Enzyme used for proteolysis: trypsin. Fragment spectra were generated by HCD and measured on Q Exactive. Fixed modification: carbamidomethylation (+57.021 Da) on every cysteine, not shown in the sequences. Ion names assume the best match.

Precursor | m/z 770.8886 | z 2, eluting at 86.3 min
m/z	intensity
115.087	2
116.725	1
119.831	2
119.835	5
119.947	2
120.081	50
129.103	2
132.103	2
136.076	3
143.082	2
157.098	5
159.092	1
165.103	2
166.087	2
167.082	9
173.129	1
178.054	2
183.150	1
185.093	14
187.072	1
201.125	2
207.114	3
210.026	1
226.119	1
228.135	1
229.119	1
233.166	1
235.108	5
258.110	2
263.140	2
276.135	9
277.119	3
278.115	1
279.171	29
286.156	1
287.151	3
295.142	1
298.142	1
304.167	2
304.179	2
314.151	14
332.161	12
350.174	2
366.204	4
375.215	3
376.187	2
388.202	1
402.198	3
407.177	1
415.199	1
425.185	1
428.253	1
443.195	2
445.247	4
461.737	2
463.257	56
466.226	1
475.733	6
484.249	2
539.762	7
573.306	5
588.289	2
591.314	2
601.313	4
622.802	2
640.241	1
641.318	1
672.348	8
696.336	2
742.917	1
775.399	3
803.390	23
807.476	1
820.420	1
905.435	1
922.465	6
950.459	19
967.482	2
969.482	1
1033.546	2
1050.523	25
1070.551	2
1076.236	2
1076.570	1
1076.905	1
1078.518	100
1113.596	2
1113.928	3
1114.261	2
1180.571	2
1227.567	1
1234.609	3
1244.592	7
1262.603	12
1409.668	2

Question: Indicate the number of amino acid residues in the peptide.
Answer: Number of residues: 13.

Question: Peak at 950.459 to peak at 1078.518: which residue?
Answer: Observed 128.059, residue mass 128.059, matched to glutamine (Q).

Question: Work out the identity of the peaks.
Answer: 132.103: y1 +L; 279.171: y2 +F; 366.204: y3 +S; 463.257: y4 +P; 591.314: y5 +Q; 304.179: b2 +FR; 375.215: b3 +A; 601.313: b5 +PE; 672.348: b6 +A; 803.390: b7 +M; 402.198: b7^2; 950.459: b8 +F; 475.733: b8^2; 1078.518: b9 +Q; 539.762: b9^2; 588.289: b10^2 +P; 1262.603: b11 +S; 1409.668: b12 +F; 445.247: y4-H2O; 573.306: y5-H2O; 287.151: b2-NH3; 1244.592: b11-H2O; 622.802: b11-H2O^2; 696.336: b12-H2O^2; 775.399: a7; 922.465: a8; 1050.523: a9; 1234.609: a11; 157.098: internal-PS-CO; 167.082: internal-PS-H2O; 185.093: internal-PS; 207.114: internal-SF-CO; 226.119: internal-QP; 235.108: internal-SF; 276.135: internal-FQ; 298.142: internal-APE; 314.151: internal-PSF-H2O; 332.161: internal-PSF; 407.177: internal-MFQ; 120.081: immonium F

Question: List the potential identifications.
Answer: FRAPEAMFQPSFL
Confidence: confident, 99%

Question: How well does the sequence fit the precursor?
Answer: m/z (calc) = 770.8845; error = +5.3 ppm.

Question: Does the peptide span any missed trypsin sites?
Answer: Missed cleavages: 1; C-terminal to R2.